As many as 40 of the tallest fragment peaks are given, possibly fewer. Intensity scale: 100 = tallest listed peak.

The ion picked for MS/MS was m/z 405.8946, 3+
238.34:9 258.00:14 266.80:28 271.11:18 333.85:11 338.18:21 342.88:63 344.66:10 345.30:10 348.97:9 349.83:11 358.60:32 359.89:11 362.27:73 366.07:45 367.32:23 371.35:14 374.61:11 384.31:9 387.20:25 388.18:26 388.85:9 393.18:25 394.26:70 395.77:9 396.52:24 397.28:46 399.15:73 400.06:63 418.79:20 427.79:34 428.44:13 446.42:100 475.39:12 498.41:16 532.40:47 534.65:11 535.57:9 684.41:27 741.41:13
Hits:
* VRLEGEGLSQK (confidence 0.99)
Modifications: none; Molecular formula: C51H90N16O18; Matched intensity: 33%; Cleavages seen: 4 of 10; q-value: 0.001; Order taken from the database: V1-E4, G5-E6, S9-K11
Matched peaks:
ion	m/z
y(4)(2+) or b(2)-18	238.34
y(5)(2+)	266.80
b(6)-18(2+)	333.85
b(6)(2+)	342.88
y(7)(2+)	359.89
y(3)	362.27
b(7)(2+)	371.35
b(8)(2+)	427.79
y(4)	475.39
b(4)	498.41
y(5)	532.40
b(6)	684.41
b(7)	741.41

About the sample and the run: Species in the dataset: Bathymodiolus thermophilus and Bathymodiolus azoricus. Conditions of this sample: material: gill tissue. The protease used was trypsin. Fragment masses are of low resolution, good to about 0.5 m/z.